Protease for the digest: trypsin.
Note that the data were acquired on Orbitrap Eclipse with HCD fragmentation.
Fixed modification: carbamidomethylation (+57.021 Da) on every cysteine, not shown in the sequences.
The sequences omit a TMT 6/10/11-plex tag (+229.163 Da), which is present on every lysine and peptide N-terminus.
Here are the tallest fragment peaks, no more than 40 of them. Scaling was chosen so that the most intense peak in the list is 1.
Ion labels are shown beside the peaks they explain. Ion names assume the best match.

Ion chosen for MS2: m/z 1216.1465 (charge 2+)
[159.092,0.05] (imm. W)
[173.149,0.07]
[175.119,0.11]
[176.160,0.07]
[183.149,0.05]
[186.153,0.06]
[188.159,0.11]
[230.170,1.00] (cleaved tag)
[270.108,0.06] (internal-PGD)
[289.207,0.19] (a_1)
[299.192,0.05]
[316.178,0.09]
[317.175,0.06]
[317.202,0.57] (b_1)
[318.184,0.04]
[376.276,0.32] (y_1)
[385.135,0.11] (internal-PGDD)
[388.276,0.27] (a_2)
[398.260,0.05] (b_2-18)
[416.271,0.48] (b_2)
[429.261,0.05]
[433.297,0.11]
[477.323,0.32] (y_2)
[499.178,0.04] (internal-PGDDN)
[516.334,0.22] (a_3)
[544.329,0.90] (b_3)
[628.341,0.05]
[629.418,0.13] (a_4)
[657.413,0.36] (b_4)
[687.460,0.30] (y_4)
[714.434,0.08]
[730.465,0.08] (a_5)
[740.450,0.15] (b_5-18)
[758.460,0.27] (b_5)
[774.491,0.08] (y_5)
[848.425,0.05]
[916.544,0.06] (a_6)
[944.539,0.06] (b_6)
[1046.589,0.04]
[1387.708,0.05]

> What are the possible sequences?
1. SVQLTWTPGDDNNSPITK 99%

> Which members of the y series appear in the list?
y1, y2, y4 and y5.

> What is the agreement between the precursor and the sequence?
Against the calculated m/z of 1216.1471, the error is -0.5 ppm.

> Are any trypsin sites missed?
No missed cleavages.